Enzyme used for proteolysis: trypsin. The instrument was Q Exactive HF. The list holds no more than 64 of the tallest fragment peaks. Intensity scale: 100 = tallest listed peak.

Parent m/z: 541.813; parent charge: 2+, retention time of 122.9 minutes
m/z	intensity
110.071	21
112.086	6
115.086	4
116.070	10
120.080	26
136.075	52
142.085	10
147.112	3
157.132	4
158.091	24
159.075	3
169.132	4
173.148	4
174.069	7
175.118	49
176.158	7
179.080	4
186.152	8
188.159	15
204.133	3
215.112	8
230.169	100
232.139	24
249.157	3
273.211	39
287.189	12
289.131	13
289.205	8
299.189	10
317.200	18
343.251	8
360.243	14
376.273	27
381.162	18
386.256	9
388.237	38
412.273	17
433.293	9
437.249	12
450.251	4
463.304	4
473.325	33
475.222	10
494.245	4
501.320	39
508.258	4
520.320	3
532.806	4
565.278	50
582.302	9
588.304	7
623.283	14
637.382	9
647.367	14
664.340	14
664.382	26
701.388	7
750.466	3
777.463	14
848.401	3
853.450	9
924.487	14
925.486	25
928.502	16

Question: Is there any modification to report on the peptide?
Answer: Yes. Modification(s): a TMT 6/10/11-plex tag on the N-terminus.

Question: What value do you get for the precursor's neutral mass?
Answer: 1081.611 Da, calculated as (m/z − 1.00728) × 2.

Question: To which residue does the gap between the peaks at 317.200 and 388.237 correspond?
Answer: The gap is 71.037, which matches alanine (A), residue mass 71.037.

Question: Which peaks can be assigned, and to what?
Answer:
mz,ion
112.086,imm R-NH3
136.075,imm Y
158.091,y1-NH3
175.118,y1
230.169,intact tag
289.131,y2-NH3
289.205,a1
317.200,b1
360.243,a2
388.237,b2
473.325,a3
501.320,b3
532.806,precursor-H2O²⁺
565.278,y4-NH3
582.302,y4
664.382,b4
777.463,b5

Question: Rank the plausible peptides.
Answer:
- [TMT6plex]-SAIYLMR: firm, 98%

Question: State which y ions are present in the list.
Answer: y1 and y4.